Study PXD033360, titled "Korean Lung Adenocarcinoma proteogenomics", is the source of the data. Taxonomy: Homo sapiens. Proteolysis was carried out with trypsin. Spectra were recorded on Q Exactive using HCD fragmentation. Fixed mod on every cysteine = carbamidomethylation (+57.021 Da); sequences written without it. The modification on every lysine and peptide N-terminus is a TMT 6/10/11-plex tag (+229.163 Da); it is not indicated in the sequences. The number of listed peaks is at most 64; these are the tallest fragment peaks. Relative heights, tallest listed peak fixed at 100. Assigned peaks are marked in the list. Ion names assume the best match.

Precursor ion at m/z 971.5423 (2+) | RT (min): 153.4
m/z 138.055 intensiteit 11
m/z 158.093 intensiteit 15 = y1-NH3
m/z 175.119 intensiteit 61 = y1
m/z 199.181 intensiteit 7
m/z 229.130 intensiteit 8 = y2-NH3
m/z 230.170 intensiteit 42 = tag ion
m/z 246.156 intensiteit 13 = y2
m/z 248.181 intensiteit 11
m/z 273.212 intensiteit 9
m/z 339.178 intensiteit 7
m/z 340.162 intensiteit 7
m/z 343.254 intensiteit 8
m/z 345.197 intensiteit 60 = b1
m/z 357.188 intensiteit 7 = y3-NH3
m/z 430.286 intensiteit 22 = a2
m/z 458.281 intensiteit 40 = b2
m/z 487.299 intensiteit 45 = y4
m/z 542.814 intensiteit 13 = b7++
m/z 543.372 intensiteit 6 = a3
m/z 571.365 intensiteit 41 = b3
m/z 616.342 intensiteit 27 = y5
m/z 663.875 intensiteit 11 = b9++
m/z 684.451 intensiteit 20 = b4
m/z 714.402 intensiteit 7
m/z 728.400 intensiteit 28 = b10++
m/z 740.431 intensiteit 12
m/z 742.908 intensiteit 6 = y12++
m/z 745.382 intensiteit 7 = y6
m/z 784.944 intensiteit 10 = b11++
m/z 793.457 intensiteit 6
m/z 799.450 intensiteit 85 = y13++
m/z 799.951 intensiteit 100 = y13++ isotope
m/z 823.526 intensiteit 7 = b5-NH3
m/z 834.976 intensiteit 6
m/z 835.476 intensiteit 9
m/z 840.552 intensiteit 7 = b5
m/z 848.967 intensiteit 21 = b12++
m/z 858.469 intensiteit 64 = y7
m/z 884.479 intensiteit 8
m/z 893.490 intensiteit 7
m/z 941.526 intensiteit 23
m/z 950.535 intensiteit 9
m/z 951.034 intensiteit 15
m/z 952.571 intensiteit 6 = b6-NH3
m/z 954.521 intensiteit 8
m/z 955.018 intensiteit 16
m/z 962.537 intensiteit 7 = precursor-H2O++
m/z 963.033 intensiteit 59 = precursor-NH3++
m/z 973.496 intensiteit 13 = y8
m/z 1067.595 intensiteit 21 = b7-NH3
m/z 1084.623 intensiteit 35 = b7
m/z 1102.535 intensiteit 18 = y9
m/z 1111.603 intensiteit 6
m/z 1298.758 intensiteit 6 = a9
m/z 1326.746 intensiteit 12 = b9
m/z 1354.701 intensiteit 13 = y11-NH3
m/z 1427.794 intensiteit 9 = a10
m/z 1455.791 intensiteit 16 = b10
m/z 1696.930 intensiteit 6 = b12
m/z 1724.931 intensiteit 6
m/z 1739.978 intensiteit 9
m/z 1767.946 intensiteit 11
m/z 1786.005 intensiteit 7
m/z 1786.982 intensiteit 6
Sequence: DIILREDLEELQAR, 99%
Modified residues: only the fixed ones
Chemical formula: C81[13C]4H145N22[15N]O28
Theoretical neutral mass: 1941.0734 Da
Error: -1.7 ppm
Intensity explained: 81%
Bond coverage: 13 of 13
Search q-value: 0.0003
Neutral mass: 1941.070 Da
Residues the ladder does not order: none